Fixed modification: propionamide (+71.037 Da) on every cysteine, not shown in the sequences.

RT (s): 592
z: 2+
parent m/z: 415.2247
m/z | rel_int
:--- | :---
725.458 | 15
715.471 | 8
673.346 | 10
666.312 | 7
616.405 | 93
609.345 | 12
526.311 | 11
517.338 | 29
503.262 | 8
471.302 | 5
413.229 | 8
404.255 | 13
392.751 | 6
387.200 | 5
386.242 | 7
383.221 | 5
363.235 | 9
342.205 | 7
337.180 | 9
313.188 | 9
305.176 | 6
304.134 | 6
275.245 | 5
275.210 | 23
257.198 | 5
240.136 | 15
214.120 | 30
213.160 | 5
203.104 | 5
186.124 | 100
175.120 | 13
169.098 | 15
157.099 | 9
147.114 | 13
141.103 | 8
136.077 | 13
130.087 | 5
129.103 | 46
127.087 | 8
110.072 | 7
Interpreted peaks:
immonium H 110.07
a2 129.10
b2 157.10
y1 175.12
b3-CH4SO 240.14
b3 304.13
y5++ 337.18
precursor-CH4SO++ 383.22
y3 413.23
y4 526.31
y5 673.35
Candidate: GVM(ox)LTHR (0.95)
Modified residues: oxidation on M3
Elemental formula: C34H60N12O10S
Calculated monoisotopic mass: 828.4276 Da
Share of listed intensity explained: 23%
Cleavages seen: 4 of 6
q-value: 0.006
Protein match: Fatty-acyl-CoA synthase (SAMN02745219_01463, A0A1M6FGX7)
Protein positions: 207-213
Neutral mass: 828.435 Da
Order not fixed by the main ion series: G1-V2, T5-H6

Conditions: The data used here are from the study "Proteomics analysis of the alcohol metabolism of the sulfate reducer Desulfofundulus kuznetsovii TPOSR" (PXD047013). The sample was sourced from Desulfofundulus sp. TPOSR. Enzyme used for proteolysis: trypsin. MS/MS on Orbitrap Exploris 480, fragmentation by HCD.